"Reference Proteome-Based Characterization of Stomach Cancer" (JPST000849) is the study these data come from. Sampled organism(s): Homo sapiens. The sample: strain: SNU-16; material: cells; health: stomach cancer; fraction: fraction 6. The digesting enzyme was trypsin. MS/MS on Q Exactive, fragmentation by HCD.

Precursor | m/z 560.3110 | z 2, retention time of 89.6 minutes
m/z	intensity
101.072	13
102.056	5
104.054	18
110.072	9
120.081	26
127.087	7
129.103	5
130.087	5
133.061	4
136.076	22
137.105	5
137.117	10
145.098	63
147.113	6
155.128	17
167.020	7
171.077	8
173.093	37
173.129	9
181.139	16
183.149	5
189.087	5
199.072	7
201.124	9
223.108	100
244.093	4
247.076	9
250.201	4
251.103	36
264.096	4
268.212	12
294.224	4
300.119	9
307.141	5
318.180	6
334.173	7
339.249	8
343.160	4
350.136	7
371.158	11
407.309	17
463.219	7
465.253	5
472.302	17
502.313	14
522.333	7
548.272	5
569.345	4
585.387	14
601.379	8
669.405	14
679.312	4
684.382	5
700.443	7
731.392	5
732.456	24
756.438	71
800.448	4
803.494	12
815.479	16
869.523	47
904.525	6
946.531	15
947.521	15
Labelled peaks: a2 at 223.108 | y6 at 756.438 | y7 at 869.523 | b2 at 251.103 | F immonium at 120.081 | Y immonium at 136.076 | y3 at 407.309 | y1 at 181.139 | y5 at 669.405 | IS internal at 201.124 | IS-CO internal at 173.129 | ISFD internal at 463.219 | y4 at 522.333 | SFD internal at 350.136 | y2 at 294.224
Best match: SYISFDILR[Label:13C(6)] [very high]
Calculated mass: 1118.6067 Da; Matched intensity: 44%; Cleavages seen: 7 of 8; Protein match: Cysteine--tRNA ligase, cytoplasmic (CARS1, P49589); Organism: Homo sapiens; Order not shown by the fragments: S1-Y2